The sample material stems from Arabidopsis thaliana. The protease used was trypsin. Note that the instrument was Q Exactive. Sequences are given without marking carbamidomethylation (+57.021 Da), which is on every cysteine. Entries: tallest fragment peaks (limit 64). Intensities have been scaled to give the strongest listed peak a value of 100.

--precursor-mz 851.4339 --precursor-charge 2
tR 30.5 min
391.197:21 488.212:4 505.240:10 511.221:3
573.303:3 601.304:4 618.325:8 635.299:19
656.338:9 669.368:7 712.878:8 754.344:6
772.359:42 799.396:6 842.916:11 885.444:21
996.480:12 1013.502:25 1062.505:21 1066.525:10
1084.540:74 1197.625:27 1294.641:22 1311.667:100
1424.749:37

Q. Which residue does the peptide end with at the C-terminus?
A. Lysine, written K.

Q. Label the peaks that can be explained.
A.
  1311.667 y12
  1084.540 y10
  772.359 y7
  1424.749 y13
  1197.625 y11
  1013.502 y9
  1294.641 y12-NH3
  885.444 y8
  391.197 b3
  635.299 y6
  996.480 y9-NH3
  842.916 prec-NH3++
  1066.525 y10-H2O
  505.240 b4
  656.338 y12++
  712.878 y13++
  618.325 b5
  754.344 y7-H2O
  488.212 b4-NH3
  601.304 b5-NH3

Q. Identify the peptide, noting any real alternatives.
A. NYINLAQIHASENSK, 0.99

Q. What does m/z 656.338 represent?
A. The peak at m/z 656.338 comes from y12++, that is, the last 12 residues (NLAQIHASENSK), charge 2+.